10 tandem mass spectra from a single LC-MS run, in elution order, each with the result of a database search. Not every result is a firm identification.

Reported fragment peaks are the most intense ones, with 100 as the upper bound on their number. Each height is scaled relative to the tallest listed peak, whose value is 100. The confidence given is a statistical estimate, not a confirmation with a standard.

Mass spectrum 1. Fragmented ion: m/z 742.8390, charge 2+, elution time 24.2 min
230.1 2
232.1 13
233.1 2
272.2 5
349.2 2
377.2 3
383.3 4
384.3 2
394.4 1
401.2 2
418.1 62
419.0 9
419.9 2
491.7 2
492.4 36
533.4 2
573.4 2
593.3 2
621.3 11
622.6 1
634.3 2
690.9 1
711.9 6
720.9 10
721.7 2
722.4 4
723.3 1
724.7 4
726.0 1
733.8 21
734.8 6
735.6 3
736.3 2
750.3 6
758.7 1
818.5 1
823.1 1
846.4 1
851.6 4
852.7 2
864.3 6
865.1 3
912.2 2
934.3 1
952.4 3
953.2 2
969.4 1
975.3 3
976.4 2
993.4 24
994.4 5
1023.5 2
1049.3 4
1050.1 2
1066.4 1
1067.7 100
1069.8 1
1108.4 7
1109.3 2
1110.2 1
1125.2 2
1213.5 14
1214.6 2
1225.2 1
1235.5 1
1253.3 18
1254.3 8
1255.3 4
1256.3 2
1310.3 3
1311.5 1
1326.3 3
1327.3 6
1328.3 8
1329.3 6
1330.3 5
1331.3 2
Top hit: [TMT6plex]-FDEETTN[Deamidated]GEGR, almost certain
Order not fixed by the main ion series: G8-E9
Fragment annotation:
y2 232.1
y4 418.1
y8 864.3
y9 993.4
y10 1108.4
b1 377.2
b2 492.4
b3 621.3
b4 750.3
b6 952.4
b7 1067.7
b9 1253.3
b10 1310.3
y4-NH3 401.2
y9-H2O 975.3
b7-H2O 1049.3
a1 349.2
a3 593.3
a4 722.4
parent-H2O²⁺ 733.8
y4 M+1 419.0
y8 M+1 865.1
y9 M+1 994.4
b7-H2O M+1 1050.1
y10 M+1 1109.3
b9 M+1 1254.3
b10 M+1 1311.5

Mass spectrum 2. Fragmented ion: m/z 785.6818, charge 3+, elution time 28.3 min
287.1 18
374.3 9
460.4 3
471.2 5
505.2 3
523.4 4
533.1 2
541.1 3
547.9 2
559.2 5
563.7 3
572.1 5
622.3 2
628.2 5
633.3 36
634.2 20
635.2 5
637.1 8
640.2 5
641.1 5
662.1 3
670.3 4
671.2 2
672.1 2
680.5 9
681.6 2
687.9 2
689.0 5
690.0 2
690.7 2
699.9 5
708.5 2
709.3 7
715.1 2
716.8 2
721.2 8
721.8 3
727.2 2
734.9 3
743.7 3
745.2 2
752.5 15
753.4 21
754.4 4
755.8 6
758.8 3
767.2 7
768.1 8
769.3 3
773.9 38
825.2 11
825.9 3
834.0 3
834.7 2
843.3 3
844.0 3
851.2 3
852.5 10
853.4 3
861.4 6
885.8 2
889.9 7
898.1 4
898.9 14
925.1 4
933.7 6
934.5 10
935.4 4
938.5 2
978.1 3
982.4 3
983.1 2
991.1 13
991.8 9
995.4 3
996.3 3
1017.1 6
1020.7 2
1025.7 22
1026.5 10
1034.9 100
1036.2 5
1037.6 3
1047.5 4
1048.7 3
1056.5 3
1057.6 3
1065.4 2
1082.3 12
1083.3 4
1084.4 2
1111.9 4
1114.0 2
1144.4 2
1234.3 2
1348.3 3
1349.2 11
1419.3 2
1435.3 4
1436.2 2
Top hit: [TMT6plex]-TSSQPGPGDSESGSYEANSPGN via the M+1 peak, highly likely
Order not fixed by the main ion series: T1-S3, P5-D9, S10-E11, Y15-E16, A17-N18, P20-N22
Fragment annotation:
y3 287.1
y4 374.3
y6 559.2
y8 851.2
y9 938.5
y10 995.4
y11 1082.3
b3 505.2
b4 633.3
b9 1056.5
b11²⁺ 637.1
b12²⁺ 680.5
b14²⁺ 752.5
b18²⁺ 991.1
b19²⁺ 1034.9
y18-H2O²⁺ 852.5
b15-H2O²⁺ 825.2
b19-H2O²⁺ 1025.7
b4 M+1 634.2
y11 M+1 1083.3

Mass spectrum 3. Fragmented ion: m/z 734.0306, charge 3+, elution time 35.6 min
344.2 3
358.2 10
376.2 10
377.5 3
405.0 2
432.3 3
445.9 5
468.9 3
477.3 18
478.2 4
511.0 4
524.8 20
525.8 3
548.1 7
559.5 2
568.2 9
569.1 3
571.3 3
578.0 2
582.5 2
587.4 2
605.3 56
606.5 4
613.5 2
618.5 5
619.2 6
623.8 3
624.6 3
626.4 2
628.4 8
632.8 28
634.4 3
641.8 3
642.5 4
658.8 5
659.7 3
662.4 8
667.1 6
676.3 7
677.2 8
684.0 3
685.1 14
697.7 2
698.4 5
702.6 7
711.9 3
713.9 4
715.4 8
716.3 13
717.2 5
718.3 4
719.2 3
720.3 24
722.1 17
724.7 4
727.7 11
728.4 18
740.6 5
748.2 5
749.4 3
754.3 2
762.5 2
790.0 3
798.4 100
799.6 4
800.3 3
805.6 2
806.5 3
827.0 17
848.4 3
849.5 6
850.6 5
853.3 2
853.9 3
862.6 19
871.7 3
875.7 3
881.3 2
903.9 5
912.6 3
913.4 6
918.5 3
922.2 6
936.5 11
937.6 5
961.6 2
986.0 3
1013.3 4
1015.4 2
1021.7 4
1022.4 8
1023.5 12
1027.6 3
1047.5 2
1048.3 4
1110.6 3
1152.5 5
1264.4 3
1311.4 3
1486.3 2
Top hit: [TMT6plex]-ERAEGFESESEDGATK[TMT6plex], almost certain
Order not fixed by the main ion series: E1-E4, G5-E7, S8-E9
Fragment annotation:
y1 376.2
y2 477.3
y4 605.3
y5 720.3
y6 849.5
y7 936.5
y9 1152.5
b4 715.4
b12²⁺ 798.4
b13²⁺ 827.0
b14²⁺ 862.6
y4-H2O 587.4
y7-H2O 918.5
y1-H2O or b4²⁺ 358.2
b7²⁺ or y8-NH3²⁺ 524.8
parent-H2O³⁺ 728.4
y2 M+1 478.2
y7 M+1 937.6

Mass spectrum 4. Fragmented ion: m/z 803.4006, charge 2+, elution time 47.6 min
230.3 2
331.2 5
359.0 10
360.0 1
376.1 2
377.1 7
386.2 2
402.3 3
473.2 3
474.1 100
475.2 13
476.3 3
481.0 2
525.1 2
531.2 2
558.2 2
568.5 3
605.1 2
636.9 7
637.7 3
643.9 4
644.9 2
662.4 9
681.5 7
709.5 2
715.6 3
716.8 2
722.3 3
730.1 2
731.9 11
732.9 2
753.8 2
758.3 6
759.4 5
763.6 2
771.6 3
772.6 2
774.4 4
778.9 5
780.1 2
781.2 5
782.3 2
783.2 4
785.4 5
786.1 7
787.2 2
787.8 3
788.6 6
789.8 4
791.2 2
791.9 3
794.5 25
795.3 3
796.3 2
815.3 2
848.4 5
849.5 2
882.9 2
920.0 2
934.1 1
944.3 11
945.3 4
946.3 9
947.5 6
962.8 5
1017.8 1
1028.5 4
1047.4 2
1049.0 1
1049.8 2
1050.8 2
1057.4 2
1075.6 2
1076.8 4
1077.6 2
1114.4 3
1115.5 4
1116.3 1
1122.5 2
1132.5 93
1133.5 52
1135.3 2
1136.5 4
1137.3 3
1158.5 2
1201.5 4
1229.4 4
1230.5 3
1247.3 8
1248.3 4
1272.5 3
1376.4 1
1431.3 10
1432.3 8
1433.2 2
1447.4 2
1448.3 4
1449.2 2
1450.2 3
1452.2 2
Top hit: [TMT6plex]-EN[Deamidated]GINGELTSADR, almost certain
Order not fixed by the main ion series: G3-N5, L8-T9, S10-D12
Fragment annotation:
y6 662.4
y8 848.4
y11 1132.5
y12 1247.3
b1 359.0
b2 474.1
b5 758.3
b6 815.3
b7 944.3
b9 1158.5
b12 1431.3
y7-NH3 774.4
y11-H2O 1114.4
y11-NH3 1115.5
y12-H2O 1229.4
a1 331.2
parent-H2O²⁺ 794.5
b1 M+1 360.0
b2 M+1 475.2
y8 M+1 849.5
y11 M+1 1133.5
y12 M+1 1248.3
b12 M+1 1432.3

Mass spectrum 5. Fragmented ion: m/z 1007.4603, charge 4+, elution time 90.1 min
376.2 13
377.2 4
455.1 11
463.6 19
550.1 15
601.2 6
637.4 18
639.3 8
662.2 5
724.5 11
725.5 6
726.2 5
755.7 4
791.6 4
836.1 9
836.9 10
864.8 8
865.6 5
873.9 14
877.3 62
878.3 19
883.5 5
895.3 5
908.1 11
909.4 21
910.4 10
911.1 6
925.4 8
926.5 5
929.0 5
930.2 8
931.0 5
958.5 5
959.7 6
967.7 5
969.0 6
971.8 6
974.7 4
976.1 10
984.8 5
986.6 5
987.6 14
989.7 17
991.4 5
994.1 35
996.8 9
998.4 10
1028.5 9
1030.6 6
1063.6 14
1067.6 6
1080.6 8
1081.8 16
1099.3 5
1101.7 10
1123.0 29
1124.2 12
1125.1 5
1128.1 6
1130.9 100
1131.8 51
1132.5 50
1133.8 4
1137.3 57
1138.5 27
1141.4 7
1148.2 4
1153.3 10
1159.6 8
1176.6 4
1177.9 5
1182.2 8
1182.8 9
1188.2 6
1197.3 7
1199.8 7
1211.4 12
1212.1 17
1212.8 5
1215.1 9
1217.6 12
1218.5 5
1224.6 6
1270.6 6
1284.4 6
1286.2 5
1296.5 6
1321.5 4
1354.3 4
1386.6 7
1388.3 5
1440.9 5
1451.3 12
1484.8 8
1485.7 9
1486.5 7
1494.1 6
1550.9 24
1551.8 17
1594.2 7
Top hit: [TMT6plex]-EHQEGVPN[Deamidated]SDEGYWDSTTPGPEEESISNSSSSK[TMT6plex] via the M+1 peak, about even; or [TMT6plex]-EHQEGVPNSDEGYWDSTTPGPEEESISN[Deamidated]SSSSK[TMT6plex] via the M+1 peak, less likely; or [TMT6plex]-EHQEGVPNSDEGYWDSTTPGPEEESISNSSSSK[TMT6plex] via the M+2 peak, less likely
Fragment annotation (top candidate):
y1 376.2
y3 550.1
y4 637.4
y5 724.5
y7 925.4
b6 909.4
b6²⁺ 455.1
b13²⁺ 836.9
b15²⁺ 987.6
b17²⁺ 1081.8
b23²⁺ 1386.6
b24²⁺ 1451.3
b18-H2O²⁺ 1123.0
b25-H2O²⁺ 1485.7
b26²⁺ or y27-NH3²⁺ 1550.9
y5 M+1 725.5
b6 M+1 910.4
y7 M+1 926.5

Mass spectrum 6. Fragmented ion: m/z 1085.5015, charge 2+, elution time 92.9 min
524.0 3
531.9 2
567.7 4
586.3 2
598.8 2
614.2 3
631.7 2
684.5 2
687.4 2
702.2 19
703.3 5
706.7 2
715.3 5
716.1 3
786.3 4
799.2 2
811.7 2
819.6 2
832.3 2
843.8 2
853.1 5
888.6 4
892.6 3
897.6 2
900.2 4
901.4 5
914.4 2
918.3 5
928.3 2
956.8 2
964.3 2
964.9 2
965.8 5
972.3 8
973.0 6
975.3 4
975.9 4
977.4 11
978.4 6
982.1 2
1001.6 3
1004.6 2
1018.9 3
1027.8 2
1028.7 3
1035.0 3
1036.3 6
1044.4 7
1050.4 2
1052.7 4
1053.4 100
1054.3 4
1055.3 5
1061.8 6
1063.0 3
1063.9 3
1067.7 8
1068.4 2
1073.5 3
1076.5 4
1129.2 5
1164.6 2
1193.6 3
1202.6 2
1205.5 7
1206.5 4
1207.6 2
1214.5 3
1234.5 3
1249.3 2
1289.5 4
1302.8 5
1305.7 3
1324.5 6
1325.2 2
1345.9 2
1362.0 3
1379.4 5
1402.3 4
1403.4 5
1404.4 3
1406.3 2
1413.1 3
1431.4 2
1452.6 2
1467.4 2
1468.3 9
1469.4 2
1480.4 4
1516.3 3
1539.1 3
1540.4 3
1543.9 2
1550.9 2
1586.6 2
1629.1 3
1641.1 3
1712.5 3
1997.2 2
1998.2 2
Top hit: [TMT6plex]-VQEEFDIDM[Oxidation]DAPETER via the M+1 peak, about even
Fragment annotation:
y6 702.2
y8 964.3
y14 1712.5
b4 715.3
b6 977.4
b8 1205.5
y5-NH3 614.2
y7-H2O 799.2
y11-H2O 1289.5
b7-NH3 1073.5
a9 1324.5
y6 M+1 703.3
b6 M+1 978.4
b8 M+1 1206.5

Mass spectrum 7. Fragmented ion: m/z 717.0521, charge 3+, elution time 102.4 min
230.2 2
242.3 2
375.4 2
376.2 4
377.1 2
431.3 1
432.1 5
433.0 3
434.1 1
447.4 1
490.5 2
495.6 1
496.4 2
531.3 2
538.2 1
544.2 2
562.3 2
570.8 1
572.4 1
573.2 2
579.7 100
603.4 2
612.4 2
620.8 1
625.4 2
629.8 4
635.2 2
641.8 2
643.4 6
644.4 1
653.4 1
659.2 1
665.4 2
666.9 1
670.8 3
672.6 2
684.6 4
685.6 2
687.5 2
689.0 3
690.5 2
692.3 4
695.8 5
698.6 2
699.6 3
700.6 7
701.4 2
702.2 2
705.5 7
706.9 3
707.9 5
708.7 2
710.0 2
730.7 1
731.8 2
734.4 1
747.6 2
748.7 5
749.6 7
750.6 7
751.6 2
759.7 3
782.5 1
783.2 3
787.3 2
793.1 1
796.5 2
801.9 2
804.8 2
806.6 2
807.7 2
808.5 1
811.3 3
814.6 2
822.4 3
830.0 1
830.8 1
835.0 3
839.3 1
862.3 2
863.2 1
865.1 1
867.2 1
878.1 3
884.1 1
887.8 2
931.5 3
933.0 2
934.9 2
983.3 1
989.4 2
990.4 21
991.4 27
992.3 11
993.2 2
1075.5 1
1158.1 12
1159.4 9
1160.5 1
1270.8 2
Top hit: [TMT6plex]-FSEGVLQPPSQDQEK[TMT6plex] via the M+2 peak, almost certain
Order not fixed by the main ion series: F1-Q7, P9-Q11, D12-Q13, E14-K15
Fragment annotation:
y4 748.7
y7²⁺ 531.3
y8 1158.1
y8²⁺ 579.7
b7 990.4
b13²⁺ 822.4

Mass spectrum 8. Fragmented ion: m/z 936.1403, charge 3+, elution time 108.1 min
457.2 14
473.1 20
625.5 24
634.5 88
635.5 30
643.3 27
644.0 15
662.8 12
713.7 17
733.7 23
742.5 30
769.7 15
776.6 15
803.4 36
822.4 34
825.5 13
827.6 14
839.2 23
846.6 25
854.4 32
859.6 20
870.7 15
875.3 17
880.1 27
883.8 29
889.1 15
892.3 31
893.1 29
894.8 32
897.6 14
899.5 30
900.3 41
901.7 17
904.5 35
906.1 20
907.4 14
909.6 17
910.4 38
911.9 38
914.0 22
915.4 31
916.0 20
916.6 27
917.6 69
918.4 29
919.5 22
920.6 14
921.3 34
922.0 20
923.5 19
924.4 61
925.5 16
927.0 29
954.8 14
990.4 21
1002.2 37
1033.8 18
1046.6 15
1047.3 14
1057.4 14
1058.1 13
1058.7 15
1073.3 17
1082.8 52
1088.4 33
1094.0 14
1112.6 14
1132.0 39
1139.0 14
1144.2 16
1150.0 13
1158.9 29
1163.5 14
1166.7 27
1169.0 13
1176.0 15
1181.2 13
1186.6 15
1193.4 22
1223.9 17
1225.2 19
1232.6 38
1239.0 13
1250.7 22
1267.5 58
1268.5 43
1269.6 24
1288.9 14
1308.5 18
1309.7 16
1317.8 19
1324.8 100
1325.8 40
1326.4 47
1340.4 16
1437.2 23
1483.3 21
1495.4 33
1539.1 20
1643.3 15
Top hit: [TMT6plex]-LNSVC[Carbamidomethyl]ISC[Carbamidomethyl]C[Carbamidomethyl]NTPLC[Carbamidomethyl]NGPRPK[TMT6plex] via the M+1 peak, highly likely
Order not fixed by the main ion series: N2-S3, S7-C8, C9-T11, P12-C14, N15-R18, P19-K20
Fragment annotation:
y2 473.1
y6 897.6
y9 1267.5
y9²⁺ 634.5
y12²⁺ 822.4
y15²⁺ 1002.2
y17²⁺ 1132.0
y19²⁺ 1232.6
b4 643.3
b5 803.4
b6 916.6
b8 1163.5
y9-NH3 1250.7
b6-NH3 899.5
b2 or y10³⁺ 457.2
y9 M+1 1268.5

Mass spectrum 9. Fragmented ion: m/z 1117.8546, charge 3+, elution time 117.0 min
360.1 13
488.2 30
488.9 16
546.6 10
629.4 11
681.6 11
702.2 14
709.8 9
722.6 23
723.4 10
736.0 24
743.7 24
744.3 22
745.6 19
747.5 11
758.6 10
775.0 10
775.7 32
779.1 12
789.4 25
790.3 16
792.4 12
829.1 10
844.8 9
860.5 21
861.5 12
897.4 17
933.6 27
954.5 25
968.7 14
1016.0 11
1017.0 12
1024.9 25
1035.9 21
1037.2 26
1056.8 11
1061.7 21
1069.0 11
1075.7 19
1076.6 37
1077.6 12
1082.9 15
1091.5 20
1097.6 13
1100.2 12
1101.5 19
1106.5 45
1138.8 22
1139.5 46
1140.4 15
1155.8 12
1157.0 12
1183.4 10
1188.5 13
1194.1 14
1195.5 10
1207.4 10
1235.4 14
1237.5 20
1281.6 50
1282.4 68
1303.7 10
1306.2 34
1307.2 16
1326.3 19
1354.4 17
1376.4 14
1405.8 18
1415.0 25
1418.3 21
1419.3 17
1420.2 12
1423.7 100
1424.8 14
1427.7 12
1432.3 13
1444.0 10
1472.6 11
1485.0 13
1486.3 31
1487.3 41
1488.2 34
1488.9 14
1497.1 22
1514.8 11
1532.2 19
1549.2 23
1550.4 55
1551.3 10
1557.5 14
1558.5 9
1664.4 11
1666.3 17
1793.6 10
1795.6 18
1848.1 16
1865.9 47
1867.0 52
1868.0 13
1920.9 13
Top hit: [TMT6plex]-SGEDESQEDVLMDEAPSN[Deamidated]LSQASTLQANR, more likely than not; or [TMT6plex]-SGEDESQEDVLMDEAPSNLSQ[Deamidated]ASTLQANR, less likely; or [TMT6plex]-SGEDESQEDVLMDEAPSNLSQASTLQANR via the M+1 peak, less likely
Fragment annotation (top candidate):
y3 360.1
y4 488.2
y6 702.2
y7 789.4
y8 860.5
y12 1303.7
y14²⁺ 744.3
y16²⁺ 844.8
y22²⁺ 1195.5
b5 747.5
b8 1091.5
b14 1793.6
b14²⁺ 897.4
b17²⁺ 1024.9
b19²⁺ 1139.5
b22²⁺ 1282.4
b24²⁺ 1376.4
b27²⁺ 1532.2
b25-H2O²⁺ 1423.7
y11 or b9-H2O 1188.5
y7 M+1 790.3
y8 M+1 861.5

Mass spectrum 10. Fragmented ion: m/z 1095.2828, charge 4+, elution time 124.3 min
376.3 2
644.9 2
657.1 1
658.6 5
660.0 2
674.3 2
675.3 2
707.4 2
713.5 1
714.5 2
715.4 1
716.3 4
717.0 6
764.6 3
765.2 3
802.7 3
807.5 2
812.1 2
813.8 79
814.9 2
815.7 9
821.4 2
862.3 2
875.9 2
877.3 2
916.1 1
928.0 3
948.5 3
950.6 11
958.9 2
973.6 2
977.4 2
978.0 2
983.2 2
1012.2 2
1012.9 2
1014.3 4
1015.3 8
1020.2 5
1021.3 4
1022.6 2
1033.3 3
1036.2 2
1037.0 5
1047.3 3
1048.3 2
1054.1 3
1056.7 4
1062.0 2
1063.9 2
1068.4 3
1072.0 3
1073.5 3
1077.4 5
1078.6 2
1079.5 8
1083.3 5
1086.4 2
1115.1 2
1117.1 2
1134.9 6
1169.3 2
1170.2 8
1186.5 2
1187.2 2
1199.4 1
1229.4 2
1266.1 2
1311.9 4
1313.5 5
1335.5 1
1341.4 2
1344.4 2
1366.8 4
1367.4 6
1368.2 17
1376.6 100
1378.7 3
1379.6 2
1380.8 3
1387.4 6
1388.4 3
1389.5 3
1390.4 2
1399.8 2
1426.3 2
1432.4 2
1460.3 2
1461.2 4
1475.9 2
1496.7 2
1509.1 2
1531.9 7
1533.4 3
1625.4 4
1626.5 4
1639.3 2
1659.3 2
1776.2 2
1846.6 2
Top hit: [TMT6plex]-AAEAAASAYYNPGNPHNVYM[Oxidation]PTSQPPPPPYYPPEDK[TMT6plex] via the M+2 peak, about even; or [TMT6plex]-AAEAAASAYYN[Deamidated]PGNPHNVYM[Oxidation]PTSQPPPPPYYPPEDK[TMT6plex] via the M+1 peak, less likely; or [TMT6plex]-AAEAAASAYYNP[Oxidation]GNPHNVYMPTSQPPPPPYYPPEDK[TMT6plex] via the M+2 peak, less likely
Fragment annotation (top candidate):
y12²⁺ 813.8
b6 714.5
b24²⁺ 1376.6

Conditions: The study covers Homo sapiens and Mus musculus. Sample details: material: hippocampus; tmt channels: Ubqln2 knockout and wild type littermates mixed; method: TMT10-plex SPS-MS3, Orbitrap Fusion; fraction: 4. Digested with trypsin. These are CID spectra. Fragment m/z values are accurate only to about 0.5.